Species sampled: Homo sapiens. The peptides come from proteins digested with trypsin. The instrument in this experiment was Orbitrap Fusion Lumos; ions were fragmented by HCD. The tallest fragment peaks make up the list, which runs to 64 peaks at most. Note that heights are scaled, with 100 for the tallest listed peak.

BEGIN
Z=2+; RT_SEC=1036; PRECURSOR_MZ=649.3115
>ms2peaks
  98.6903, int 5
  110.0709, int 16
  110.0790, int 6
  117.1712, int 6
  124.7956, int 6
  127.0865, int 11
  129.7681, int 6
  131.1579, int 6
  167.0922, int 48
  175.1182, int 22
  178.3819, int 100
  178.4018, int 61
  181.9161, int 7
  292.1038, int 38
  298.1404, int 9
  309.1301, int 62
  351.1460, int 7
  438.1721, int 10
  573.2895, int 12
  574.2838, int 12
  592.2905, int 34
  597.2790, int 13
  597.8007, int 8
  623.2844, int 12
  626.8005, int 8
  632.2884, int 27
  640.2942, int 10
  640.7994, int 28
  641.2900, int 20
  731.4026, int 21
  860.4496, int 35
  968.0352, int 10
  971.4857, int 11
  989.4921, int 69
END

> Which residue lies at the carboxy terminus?
Residue: arginine (R).

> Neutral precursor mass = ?
1296.608 Da. Working: subtract the proton mass 1.00728 from the m/z, then multiply by 2.

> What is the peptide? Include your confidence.
- NH(cam)EEEVNTLR	fairly high

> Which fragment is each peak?
ion	m/z
y1	175.1182
y6	731.4026
y7	860.4496
y8	989.4921
y9++	592.2905
b2	309.1301
b3	438.1721
y8-H2O	971.4857
b2-NH3	292.1038
precursor-H2O++	640.2942
precursor-NH3++	640.7994
H immonium	110.0709

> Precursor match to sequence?
We calculate m/z 649.3102, so the error is +2.0 ppm.

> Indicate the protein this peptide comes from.
Keratin, type I cuticular Ha4 (KRT34, O76011), residues 193 to 202.

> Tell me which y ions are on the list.
y1, y6, y7, y8 and y9.

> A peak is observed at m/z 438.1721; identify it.
Peak at m/z 438.1721, assigned b3: the first 3 residues (NHE), charge 1+.